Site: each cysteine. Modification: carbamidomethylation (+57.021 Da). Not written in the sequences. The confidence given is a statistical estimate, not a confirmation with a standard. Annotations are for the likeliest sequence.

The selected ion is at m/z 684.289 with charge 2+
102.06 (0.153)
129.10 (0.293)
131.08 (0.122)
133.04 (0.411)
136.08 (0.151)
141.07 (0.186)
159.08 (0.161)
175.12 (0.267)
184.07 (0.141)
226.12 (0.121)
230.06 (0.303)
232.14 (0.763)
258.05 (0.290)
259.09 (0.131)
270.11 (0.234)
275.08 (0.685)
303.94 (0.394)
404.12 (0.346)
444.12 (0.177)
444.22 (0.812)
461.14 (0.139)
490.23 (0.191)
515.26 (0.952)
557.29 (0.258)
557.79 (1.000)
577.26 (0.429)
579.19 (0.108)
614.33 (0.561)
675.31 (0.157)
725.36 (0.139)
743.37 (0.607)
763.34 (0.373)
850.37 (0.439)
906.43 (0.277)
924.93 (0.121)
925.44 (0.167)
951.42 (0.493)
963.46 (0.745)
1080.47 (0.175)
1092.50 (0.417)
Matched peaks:
* 175.12 = y1 +R
* 490.23 = y4 +GEE
* 577.26 = y5 +S
* 763.34 = y6 +W
* 850.37 = y7 +S
* 951.42 = y8 +T
* 1080.47 = y9 +E
* 159.08 = b2 +GT
* 141.07 = b2-H2O
* 270.11 = b3-H2O
* 131.08 = a2
* 102.06 = immonium E
Interpretation: GTEETSWSGEER (confidence 99%)
Elemental formula: C55H82N16O25
Explained intensity: 23%
Species: Mus musculus
Neutral mass: 1366.563 Da
Residues the ladder does not order: G1-T2, G9-E11
Likely interfering peptide: CNEGYEVAPDGR, 2+, precursor 683.79. Ions: y2 232.14, b2 275.08, b3 404.12, y4 444.22, b4 461.14, y5 515.26, y6 614.33, y7 743.37, y8 906.43, y9 963.46, y10 1092.50

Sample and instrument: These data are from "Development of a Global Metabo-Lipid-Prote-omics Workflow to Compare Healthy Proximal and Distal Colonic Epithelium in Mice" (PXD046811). Origin (species): Mus musculus. The sample: genotype: wild type; health: healthy. Proteins were cut into peptides with trypsin. Spectra from Q Exactive HF-X, fragmentation method HCD.